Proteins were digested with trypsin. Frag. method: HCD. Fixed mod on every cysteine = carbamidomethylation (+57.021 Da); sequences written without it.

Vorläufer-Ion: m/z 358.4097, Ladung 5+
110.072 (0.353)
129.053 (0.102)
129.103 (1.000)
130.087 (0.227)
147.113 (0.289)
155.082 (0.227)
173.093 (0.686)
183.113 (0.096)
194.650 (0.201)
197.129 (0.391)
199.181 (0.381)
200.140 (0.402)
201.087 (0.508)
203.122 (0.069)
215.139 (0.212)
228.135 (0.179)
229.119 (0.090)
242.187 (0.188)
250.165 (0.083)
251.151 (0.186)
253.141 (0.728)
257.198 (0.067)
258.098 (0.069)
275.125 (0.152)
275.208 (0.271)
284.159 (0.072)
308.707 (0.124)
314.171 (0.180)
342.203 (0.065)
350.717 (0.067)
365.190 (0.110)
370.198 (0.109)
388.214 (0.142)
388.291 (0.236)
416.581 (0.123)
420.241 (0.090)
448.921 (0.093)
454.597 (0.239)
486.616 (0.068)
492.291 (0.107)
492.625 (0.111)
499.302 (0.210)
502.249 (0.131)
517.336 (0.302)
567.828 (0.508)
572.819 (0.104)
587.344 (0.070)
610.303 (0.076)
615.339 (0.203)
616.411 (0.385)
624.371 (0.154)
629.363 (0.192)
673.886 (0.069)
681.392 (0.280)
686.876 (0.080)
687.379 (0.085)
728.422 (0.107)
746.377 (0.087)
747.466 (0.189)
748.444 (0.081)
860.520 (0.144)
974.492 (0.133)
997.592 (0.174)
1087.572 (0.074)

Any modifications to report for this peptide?
Nope.

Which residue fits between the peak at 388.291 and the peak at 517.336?
The spacing comes out at 129.045. That corresponds to glutamate (E), residue mass 129.043.

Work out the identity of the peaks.
147.113 y1 +K
275.208 y2 +K
388.291 y3 +L
194.650 y3++
517.336 y4 +E
616.411 y5 +V
308.707 y5++
860.520 y7 +LM
997.592 y8 +H
499.302 y8++
567.828 y9++ +H
624.371 y10++ +I
416.581 y10+++
681.392 y11++ +N
454.597 y11+++
492.291 y12+++ +I
201.087 b2 +AE
314.171 b3 +L
129.103 y1-H2O
130.087 y1-NH3
257.198 y2-H2O
250.165 y4-H2O++
173.093 a2
200.140 int(IN-CO)
228.135 int(IN)
229.119 int(VE)
242.187 int(LK)
251.151 int(IH)
275.125 int(HH)
342.203 int(VEL)
388.214 int(IHH)
110.072 imm(H)
492.625 y12+++ iso1

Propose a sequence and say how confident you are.
- AELINIHHLMVELKK, 99%

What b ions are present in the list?
b2 and b3.

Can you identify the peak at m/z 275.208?
m/z: 275.208 | Ion: y2 | Description: the last 2 residues (KK), charge 1+

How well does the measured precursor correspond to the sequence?
Calculation gives m/z 358.4098, hence an error of -0.4 ppm.